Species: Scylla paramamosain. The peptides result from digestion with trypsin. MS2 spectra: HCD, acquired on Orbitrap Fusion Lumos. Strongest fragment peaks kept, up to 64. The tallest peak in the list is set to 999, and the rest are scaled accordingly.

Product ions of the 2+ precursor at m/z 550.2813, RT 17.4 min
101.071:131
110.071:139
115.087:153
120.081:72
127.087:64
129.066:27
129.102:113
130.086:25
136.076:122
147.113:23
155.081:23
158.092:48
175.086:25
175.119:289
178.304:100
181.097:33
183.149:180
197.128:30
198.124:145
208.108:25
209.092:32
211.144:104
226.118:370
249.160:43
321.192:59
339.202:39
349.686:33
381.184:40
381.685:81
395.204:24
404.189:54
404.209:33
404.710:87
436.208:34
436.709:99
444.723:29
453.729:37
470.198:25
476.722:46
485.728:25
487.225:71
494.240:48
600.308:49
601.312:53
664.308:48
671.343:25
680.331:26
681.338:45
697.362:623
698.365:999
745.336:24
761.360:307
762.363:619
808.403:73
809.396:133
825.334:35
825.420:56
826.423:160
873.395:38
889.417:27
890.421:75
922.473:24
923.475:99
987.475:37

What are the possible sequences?
  LPQPIM[+15.9949]NDR | 99%

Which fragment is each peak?
immonium Q 101.071
y1-NH3 158.092
y1 175.119
a2 183.149
b2 211.144
b3-H2O 321.192
b3 339.202
y6 2+ 381.184
y3 404.189
y7-H2O 2+ 436.208
y4-CH4SO 487.225
y5-CH4SO 600.308
y5 664.308
y6-CH4SO 697.362
y6 761.360
y7-CH4SO 825.420
y7 889.417
y8-CH4SO 922.473

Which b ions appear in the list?
b2 and b3.